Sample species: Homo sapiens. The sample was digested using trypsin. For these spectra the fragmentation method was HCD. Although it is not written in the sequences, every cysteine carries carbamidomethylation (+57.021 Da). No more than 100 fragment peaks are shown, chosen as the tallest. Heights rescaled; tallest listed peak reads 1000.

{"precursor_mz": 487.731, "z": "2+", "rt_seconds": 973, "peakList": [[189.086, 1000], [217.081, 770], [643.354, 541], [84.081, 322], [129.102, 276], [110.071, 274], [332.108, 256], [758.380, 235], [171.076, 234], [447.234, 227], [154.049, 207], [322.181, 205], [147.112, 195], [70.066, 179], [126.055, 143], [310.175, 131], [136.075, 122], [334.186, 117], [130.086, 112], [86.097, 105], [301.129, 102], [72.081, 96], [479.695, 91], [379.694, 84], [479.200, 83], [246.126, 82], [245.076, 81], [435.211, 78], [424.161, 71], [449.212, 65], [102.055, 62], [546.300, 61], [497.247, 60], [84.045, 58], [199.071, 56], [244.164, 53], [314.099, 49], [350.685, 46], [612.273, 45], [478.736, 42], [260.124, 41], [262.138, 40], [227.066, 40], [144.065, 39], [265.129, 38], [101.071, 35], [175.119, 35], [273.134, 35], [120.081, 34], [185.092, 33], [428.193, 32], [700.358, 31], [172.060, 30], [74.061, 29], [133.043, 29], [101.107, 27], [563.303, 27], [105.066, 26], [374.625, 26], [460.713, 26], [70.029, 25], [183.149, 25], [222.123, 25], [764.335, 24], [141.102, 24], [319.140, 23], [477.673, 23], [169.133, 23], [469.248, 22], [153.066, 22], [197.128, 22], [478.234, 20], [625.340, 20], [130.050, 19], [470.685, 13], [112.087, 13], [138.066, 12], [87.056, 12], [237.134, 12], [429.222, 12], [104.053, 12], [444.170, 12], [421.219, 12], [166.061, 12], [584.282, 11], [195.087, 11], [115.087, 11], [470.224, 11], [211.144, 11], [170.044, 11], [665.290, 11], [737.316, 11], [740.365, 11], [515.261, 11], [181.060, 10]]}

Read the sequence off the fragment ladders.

A precursor at m/z 487.731 with charge 2+ means a neutral mass of 973.447 Da.

Take water plus a proton (19.018) as the start and read the y series from the C-terminus:
y1 147.112: +128.094 = K
y2 310.175: +163.063 = Y
y3 447.234: +137.059 = H
y4 546.300: +99.066 = V
y5 643.354: +97.054 = P
y6 758.380: +115.026 = D
Spacing between the final y ion and MH+: 216.07 = possibly D + T, or E + S (order not shown)

Beginning at a proton (1.007), read the b ions from the N-terminus:
b2 217.081: +216.074 = possibly D + T, or E + S (order not shown)
b3 332.108: +115.027 = D
b 665.290: +333.182 = a gap of unknown composition
Gap from the last b ion to MH+ - H2O: 291.15 = possibly K + Y (order not shown)

Sequence with mass gaps: <216.074>DPVHYK.

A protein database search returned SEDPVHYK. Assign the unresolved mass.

216.074 Da is SE, whose residues add up to 216.075.
Calculated mass 973.451 Da; observed 973.447 Da.

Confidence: 0.99
Marked peaks: 147.112 (y1); 310.175 (y2); 447.234 (y3); 546.300 (y4); 643.354 (y5); 322.181 (y5++); 758.380 (y6); 379.694 (y6++); 217.081 (b2); 332.108 (b3); 665.290 (b6); 129.102 (y1-H2O); 130.086 (y1-NH3); 429.222 (y3-H2O); 740.365 (y6-H2O); 435.211 (y7-H2O++); 199.071 (b2-H2O); 314.099 (b3-H2O); 189.086 (a2); 169.133 (internal-PV-CO); 197.128 (internal-PV); 227.066 (internal-ED-H2O); 237.134 (internal-VH); 245.076 (internal-ED); 273.134 (internal-HY-CO); 301.129 (internal-HY); 334.186 (internal-PVH); 449.212 (internal-DPVH); 497.247 (internal-PVHY); 70.066 (immonium P); 72.081 (immonium V); 84.045 (immonium E-H2O); 84.081 (immonium K-NH3); 101.107 (immonium K); 102.055 (immonium E); 110.071 (immonium H); 136.075 (immonium Y)